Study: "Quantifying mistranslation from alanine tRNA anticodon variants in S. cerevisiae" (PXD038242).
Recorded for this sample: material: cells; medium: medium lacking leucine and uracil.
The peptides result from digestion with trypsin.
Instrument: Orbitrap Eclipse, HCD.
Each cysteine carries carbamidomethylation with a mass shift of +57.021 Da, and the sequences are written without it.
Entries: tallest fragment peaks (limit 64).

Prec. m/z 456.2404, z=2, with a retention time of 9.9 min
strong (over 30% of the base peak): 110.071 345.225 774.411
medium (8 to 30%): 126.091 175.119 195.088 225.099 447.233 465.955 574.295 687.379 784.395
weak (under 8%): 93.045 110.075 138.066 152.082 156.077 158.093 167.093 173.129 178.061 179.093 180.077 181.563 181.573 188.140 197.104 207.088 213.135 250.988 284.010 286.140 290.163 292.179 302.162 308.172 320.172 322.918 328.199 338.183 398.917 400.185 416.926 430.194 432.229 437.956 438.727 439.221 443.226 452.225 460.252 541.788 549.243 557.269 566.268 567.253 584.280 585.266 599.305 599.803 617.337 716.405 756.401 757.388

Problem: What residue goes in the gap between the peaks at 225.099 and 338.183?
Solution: The interval measures 113.084 and matches leucine or isoleucine (L/I), residue mass 113.084.

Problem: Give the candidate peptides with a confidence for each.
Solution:
1. HSINDK[+42.0106]R	99%

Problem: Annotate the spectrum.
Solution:
110.071 imm(H)
774.411 y6
345.225 y2
225.099 b2
687.379 y5
126.091 imm(K(ac)-NH3)
175.119 y1
447.233 p-H2O++
574.295 y4
567.253 b5
328.199 y2-NH3
197.104 a2
756.401 y6-H2O
549.243 b5-H2O
557.269 y4-NH3
757.388 y6-NH3
207.088 b2-H2O
158.093 y1-NH3
443.226 y3-NH3
338.183 b3
400.185 int. NDK[+42.0106]
460.252 y3
430.194 int. SIND
452.225 b4
320.172 b3-H2O
286.140 int. DK[+42.0106]

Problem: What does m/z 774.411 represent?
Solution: Assignment for m/z 774.411: y6, i.e. the last 6 residues (SINDKR), charge 1+.